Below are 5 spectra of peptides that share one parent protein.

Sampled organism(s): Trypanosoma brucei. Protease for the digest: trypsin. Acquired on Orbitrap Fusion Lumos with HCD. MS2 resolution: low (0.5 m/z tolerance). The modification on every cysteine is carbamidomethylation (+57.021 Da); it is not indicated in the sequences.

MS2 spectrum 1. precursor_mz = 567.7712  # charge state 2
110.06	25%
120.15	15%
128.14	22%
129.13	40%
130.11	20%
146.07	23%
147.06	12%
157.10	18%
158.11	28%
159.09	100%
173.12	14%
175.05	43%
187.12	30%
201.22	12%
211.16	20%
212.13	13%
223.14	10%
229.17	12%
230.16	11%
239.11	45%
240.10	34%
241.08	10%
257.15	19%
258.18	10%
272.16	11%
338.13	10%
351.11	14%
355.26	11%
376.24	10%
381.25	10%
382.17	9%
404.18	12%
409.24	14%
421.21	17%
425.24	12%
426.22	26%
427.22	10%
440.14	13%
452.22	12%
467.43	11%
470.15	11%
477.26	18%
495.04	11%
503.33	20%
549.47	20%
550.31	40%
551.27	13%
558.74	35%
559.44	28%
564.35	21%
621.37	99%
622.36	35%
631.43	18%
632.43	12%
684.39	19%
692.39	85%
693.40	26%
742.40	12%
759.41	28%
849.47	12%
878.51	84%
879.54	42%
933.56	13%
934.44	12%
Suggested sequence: QQWAGSTSNR
Confidence in the match: 99%
Competing matches: n/a
Peak identities:
110.06	25% (?)
120.15	15% (?)
128.14	22% (?)
129.13	40% (?)
130.11	20% (?)
146.07	23% (?)
147.06	12% (?)
157.10	18% (?)
158.11	28% (y1-NH3)
159.09	100% (W immonium)
173.12	14% (?)
175.05	43% (y1)
187.12	30% (?)
201.22	12% (?)
211.16	20% (?)
212.13	13% (?)
223.14	10% (?)
229.17	12% (a2)
230.16	11% (?)
239.11	45% (b2-H2O)
240.10	34% (?)
241.08	10% (?)
257.15	19% (b2)
258.18	10% (?)
272.16	11% (y2-NH3)
338.13	10% (?)
351.11	14% (?)
355.26	11% (?)
376.24	10% (y3)
381.25	10% (?)
382.17	9% (?)
404.18	12% (?)
409.24	14% (?)
421.21	17% (?)
425.24	12% (b3-H2O)
426.22	26% (b3-NH3)
427.22	10% (b3-NH3 iso1)
440.14	13% (?)
452.22	12% (?)
467.43	11% (?)
470.15	11% (?)
477.26	18% (y4)
495.04	11% (?)
503.33	20% (?)
549.47	20% (?)
550.31	40% (?)
551.27	13% (?)
558.74	35% (prec-H2O 2+)
559.44	28% (?)
564.35	21% (y5)
621.37	99% (y6)
622.36	35% (y6 iso1)
631.43	18% (?)
632.43	12% (?)
684.39	19% (?)
692.39	85% (y7)
693.40	26% (y7 iso1)
742.40	12% (b7-NH3)
759.41	28% (b7)
849.47	12% (?)
878.51	84% (y8)
879.54	42% (y8 iso1)
933.56	13% (?)
934.44	12% (?)

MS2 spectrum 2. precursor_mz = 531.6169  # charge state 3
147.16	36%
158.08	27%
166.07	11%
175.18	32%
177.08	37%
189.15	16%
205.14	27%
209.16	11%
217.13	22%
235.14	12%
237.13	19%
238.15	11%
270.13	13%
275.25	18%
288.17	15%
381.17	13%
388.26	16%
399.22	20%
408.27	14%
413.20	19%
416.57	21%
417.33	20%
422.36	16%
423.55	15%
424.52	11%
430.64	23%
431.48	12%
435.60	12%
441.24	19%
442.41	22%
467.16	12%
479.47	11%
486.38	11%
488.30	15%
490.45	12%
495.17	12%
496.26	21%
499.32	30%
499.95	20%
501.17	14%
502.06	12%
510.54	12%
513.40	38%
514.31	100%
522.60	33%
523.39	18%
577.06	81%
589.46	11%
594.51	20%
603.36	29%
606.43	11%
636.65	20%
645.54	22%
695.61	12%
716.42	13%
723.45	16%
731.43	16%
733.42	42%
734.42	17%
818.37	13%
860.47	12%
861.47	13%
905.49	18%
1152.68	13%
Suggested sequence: GFVHPNAHGSNSLKK
Confidence in the match: 99%
Competing matches: n/a
Peak identities:
147.16	36% (y1)
158.08	27% (?)
166.07	11% (?)
175.18	32% (?)
177.08	37% (a2)
189.15	16% (?)
205.14	27% (b2)
209.16	11% (?)
217.13	22% (?)
235.14	12% (?)
237.13	19% (?)
238.15	11% (?)
270.13	13% (?)
275.25	18% (y2)
288.17	15% (?)
381.17	13% (?)
388.26	16% (y3)
399.22	20% (?)
408.27	14% (?)
413.20	19% (?)
416.57	21% (?)
417.33	20% (?)
422.36	16% (?)
423.55	15% (?)
424.52	11% (?)
430.64	23% (b8 2+ or y12 3+)
431.48	12% (?)
435.60	12% (?)
441.24	19% (b4)
442.41	22% (?)
467.16	12% (?)
479.47	11% (?)
486.38	11% (?)
488.30	15% (?)
490.45	12% (?)
495.17	12% (?)
496.26	21% (?)
499.32	30% (?)
499.95	20% (?)
501.17	14% (?)
502.06	12% (?)
510.54	12% (?)
513.40	38% (?)
514.31	100% (?)
522.60	33% (?)
523.39	18% (?)
577.06	81% (y11 2+)
589.46	11% (y5)
594.51	20% (b12-H2O 2+)
603.36	29% (b12 2+)
606.43	11% (?)
636.65	20% (?)
645.54	22% (y12 2+)
695.61	12% (?)
716.42	13% (?)
723.45	16% (b7)
731.43	16% (?)
733.42	42% (y7)
734.42	17% (y7 iso1)
818.37	13% (?)
860.47	12% (b8)
861.47	13% (?)
905.49	18% (?)
1152.68	13% (y11)

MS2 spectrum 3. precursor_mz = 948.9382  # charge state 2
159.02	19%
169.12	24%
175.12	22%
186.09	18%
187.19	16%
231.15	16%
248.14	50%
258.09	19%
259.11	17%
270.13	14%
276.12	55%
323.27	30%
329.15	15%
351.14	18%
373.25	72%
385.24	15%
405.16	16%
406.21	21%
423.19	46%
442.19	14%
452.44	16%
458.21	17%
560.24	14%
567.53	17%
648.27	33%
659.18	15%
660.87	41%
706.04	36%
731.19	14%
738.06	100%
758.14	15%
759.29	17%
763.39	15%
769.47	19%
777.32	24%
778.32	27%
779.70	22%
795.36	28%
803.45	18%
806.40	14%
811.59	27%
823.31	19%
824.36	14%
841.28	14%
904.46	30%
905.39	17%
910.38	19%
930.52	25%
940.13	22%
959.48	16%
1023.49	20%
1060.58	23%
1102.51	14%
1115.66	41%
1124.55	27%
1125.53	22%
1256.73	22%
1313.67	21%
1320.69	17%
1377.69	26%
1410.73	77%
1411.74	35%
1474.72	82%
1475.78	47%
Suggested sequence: QFFPGPVTLM[Oxidation]DCDPTR
Confidence in the match: 98%
Competing matches: n/a
Peak identities:
159.02	19% (?)
169.12	24% (?)
175.12	22% (y1)
186.09	18% (?)
187.19	16% (?)
231.15	16% (?)
248.14	50% (a2)
258.09	19% (b2-H2O)
259.11	17% (?)
270.13	14% (?)
276.12	55% (y2 or b2)
323.27	30% (?)
329.15	15% (?)
351.14	18% (?)
373.25	72% (y3)
385.24	15% (?)
405.16	16% (b3-H2O)
406.21	21% (b3-NH3)
423.19	46% (b3)
442.19	14% (?)
452.44	16% (?)
458.21	17% (?)
560.24	14% (b5-NH3)
567.53	17% (?)
648.27	33% (y5)
659.18	15% (?)
660.87	41% (y11 2+)
706.04	36% (?)
731.19	14% (?)
738.06	100% (y13 2+)
758.14	15% (?)
759.29	17% (?)
763.39	15% (y6)
769.47	19% (?)
777.32	24% (?)
778.32	27% (?)
779.70	22% (?)
795.36	28% (?)
803.45	18% (?)
806.40	14% (?)
811.59	27% (y14 2+)
823.31	19% (?)
824.36	14% (?)
841.28	14% (?)
904.46	30% (?)
905.39	17% (?)
910.38	19% (y7)
930.52	25% (?)
940.13	22% (prec-H2O 2+)
959.48	16% (?)
1023.49	20% (y8)
1060.58	23% (?)
1102.51	14% (?)
1115.66	41% (?)
1124.55	27% (y9)
1125.53	22% (y9 iso1)
1256.73	22% (?)
1313.67	21% (?)
1320.69	17% (y11)
1377.69	26% (y12)
1410.73	77% (?)
1411.74	35% (?)
1474.72	82% (y13)
1475.78	47% (y13 iso1)

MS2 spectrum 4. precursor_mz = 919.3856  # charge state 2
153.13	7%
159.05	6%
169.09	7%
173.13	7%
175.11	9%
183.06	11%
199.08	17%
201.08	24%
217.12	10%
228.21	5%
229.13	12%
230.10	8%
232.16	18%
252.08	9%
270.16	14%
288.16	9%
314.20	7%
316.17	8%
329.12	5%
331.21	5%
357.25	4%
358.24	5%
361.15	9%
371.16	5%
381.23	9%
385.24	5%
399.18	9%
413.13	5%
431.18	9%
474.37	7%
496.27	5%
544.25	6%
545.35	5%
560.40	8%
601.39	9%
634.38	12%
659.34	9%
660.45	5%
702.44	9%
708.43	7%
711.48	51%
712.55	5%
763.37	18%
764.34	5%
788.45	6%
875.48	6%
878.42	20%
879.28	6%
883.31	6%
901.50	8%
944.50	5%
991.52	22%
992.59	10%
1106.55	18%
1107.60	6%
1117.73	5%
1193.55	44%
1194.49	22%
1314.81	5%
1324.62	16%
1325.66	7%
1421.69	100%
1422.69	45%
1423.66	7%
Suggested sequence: EASEPMSDLDECLEGR
Confidence in the match: 99%
Competing matches: n/a
Peak identities:
153.13	7% (?)
159.05	6% (?)
169.09	7% (?)
173.13	7% (a2)
175.11	9% (y1)
183.06	11% (b2-H2O)
199.08	17% (?)
201.08	24% (b2)
217.12	10% (?)
228.21	5% (?)
229.13	12% (?)
230.10	8% (?)
232.16	18% (y2)
252.08	9% (?)
270.16	14% (b3-H2O)
288.16	9% (b3)
314.20	7% (?)
316.17	8% (?)
329.12	5% (?)
331.21	5% (?)
357.25	4% (?)
358.24	5% (?)
361.15	9% (y3)
371.16	5% (?)
381.23	9% (?)
385.24	5% (?)
399.18	9% (b4-H2O)
413.13	5% (?)
431.18	9% (?)
474.37	7% (y4)
496.27	5% (?)
544.25	6% (?)
545.35	5% (?)
560.40	8% (?)
601.39	9% (?)
634.38	12% (y5)
659.34	9% (?)
660.45	5% (?)
702.44	9% (y12-H2O 2+)
708.43	7% (?)
711.48	51% (y12 2+)
712.55	5% (?)
763.37	18% (y6)
764.34	5% (y6 iso1)
788.45	6% (?)
875.48	6% (?)
878.42	20% (y7)
879.28	6% (y7 iso1)
883.31	6% (?)
901.50	8% (?)
944.50	5% (?)
991.52	22% (y8)
992.59	10% (y8 iso1)
1106.55	18% (y9)
1107.60	6% (y9 iso1)
1117.73	5% (?)
1193.55	44% (y10)
1194.49	22% (y10 iso1)
1314.81	5% (?)
1324.62	16% (y11)
1325.66	7% (y11 iso1)
1421.69	100% (y12)
1422.69	45% (y12 iso1)
1423.66	7% (?)

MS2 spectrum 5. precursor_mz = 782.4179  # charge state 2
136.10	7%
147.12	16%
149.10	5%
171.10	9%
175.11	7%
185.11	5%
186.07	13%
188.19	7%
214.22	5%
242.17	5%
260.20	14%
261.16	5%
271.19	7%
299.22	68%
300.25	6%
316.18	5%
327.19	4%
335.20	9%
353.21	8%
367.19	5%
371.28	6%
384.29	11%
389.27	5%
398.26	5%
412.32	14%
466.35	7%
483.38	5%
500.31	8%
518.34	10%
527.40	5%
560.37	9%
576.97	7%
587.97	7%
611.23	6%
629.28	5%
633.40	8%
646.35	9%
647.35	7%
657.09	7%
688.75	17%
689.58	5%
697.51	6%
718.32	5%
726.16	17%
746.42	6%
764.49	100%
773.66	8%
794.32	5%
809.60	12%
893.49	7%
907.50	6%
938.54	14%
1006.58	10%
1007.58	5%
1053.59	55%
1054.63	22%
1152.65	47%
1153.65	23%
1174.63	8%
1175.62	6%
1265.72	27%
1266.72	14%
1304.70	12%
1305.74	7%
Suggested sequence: LGQLVDEYKEEIK
Confidence in the match: 99%
Competing matches: n/a
Peak identities:
136.10	7% (Y immonium)
147.12	16% (y1)
149.10	5% (?)
171.10	9% (b2)
175.11	7% (?)
185.11	5% (?)
186.07	13% (?)
188.19	7% (?)
214.22	5% (?)
242.17	5% (y2-H2O)
260.20	14% (y2)
261.16	5% (?)
271.19	7% (a3)
299.22	68% (b3)
300.25	6% (?)
316.18	5% (?)
327.19	4% (?)
335.20	9% (?)
353.21	8% (?)
367.19	5% (?)
371.28	6% (y3-H2O)
384.29	11% (a4)
389.27	5% (y3)
398.26	5% (?)
412.32	14% (b4)
466.35	7% (?)
483.38	5% (a5)
500.31	8% (y4-H2O)
518.34	10% (y4)
527.40	5% (y8 2+)
560.37	9% (?)
576.97	7% (y9 2+)
587.97	7% (?)
611.23	6% (?)
629.28	5% (?)
633.40	8% (y10 2+)
646.35	9% (y5)
647.35	7% (?)
657.09	7% (?)
688.75	17% (?)
689.58	5% (?)
697.51	6% (y11 2+)
718.32	5% (?)
726.16	17% (y12 2+)
746.42	6% (?)
764.49	100% (?)
773.66	8% (prec-H2O 2+)
794.32	5% (?)
809.60	12% (y6)
893.49	7% (?)
907.50	6% (?)
938.54	14% (y7)
1006.58	10% (?)
1007.58	5% (?)
1053.59	55% (y8)
1054.63	22% (y8 iso1)
1152.65	47% (y9)
1153.65	23% (y9 iso1)
1174.63	8% (?)
1175.62	6% (b10)
1265.72	27% (y10)
1266.72	14% (y10 iso1)
1304.70	12% (b11)
1305.74	7% (b11 iso1)

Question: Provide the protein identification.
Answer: DUF2779 domain-containing protein (Tb11.02.4660, Q384Y7).

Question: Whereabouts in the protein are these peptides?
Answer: EASEPMSDLDECLEGR (37-52), QFFPGPVTLMDCDPTR (317-332), QQWAGSTSNR (391-400), LGQLVDEYKEEIK (773-785), GFVHPNAHGSNSLKK (799-813).

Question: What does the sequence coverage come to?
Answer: covered=70; length=967 residues; coverage=7%